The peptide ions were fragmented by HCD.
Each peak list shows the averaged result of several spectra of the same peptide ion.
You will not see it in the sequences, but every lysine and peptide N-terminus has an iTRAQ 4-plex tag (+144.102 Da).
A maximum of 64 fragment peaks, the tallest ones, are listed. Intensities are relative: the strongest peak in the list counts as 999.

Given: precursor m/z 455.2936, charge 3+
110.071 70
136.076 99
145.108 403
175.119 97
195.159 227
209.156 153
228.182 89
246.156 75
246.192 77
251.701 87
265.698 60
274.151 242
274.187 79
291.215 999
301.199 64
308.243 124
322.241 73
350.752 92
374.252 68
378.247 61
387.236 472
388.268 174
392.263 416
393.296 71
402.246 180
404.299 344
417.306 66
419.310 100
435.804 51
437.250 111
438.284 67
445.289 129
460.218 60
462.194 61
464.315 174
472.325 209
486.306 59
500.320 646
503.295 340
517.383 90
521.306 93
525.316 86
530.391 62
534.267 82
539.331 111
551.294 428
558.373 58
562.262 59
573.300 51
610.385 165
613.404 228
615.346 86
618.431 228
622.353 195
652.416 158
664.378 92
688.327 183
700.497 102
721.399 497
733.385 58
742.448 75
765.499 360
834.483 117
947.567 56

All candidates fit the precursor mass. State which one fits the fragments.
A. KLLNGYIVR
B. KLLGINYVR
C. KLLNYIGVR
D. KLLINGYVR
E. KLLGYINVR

B
Match counts for b and y ions: 10 for A, 16 for B, 10 for C, 13 for D and 13 for E.

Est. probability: 0.99
Fragment annotation: 721.399 y6; 551.294 y4; 145.108 tag ion; 464.315 b6^2; 209.156 b1^2; 834.483 y7; 437.250 y3; 700.497 b4; 136.076 Imm-Y; 175.119 y1; 664.378 y5; 350.752 b4^2; 534.267 y4-NH3; 274.187 y2; 322.241 b3^2; 417.306 b1; 530.391 b2; 265.698 b2^2; 947.567 y8